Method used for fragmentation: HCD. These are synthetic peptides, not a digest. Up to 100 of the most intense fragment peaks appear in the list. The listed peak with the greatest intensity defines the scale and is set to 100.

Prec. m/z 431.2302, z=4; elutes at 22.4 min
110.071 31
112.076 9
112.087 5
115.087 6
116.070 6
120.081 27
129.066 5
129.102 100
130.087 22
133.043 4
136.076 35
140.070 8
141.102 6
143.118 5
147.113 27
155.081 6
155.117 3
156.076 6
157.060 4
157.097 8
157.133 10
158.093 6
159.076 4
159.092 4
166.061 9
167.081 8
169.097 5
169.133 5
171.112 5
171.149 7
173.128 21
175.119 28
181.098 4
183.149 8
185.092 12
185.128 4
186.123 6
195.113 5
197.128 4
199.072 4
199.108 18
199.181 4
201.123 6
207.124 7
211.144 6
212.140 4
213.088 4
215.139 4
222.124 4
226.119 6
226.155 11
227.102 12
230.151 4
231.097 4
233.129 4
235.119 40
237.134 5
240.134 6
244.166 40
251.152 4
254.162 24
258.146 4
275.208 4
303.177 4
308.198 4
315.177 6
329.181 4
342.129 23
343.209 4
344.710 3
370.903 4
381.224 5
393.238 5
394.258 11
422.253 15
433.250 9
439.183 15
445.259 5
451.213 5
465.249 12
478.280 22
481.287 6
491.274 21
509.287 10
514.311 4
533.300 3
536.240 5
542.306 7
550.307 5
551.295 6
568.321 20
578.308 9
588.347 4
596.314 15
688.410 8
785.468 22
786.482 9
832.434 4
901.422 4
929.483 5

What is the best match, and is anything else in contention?
RPPASSPEDPPLPHPK
Estimated confidence: 0.99
Could also be: -

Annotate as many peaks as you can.
| m/z | ion |
|---|---|
| 110.071 | imm. H |
| 112.087 | imm. R-17 |
| 129.102 | y1-18 |
| 130.087 | y1-17 |
| 147.113 | y1 |
| 226.155 | y2-18 |
| 237.134 | b2-17 |
| 244.166 | y2 |
| 254.162 | b2 |
| 308.198 | internal PPL |
| 342.129 | internal PED |
| 344.710 | y6(2+) |
| 381.224 | y3 |
| 393.238 | y7(2+) |
| 394.258 | a4 |
| 422.253 | b4 |
| 439.183 | internal PEDP |
| 445.259 | internal PLPH |
| 478.280 | y4 |
| 481.287 | a5 |
| 491.274 | b5-18 |
| 509.287 | b5 |
| 536.240 | internal PEDPP |
| 542.306 | internal PPLPH |
| 568.321 | a6 |
| 578.308 | b6-18 |
| 596.314 | b6 |
| 688.410 | y6 |
| 785.468 | y7 |

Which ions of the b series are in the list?
b2, b4, b5 and b6.

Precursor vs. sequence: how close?
The mass error is +1.2 ppm, as the calculated m/z is 431.2297.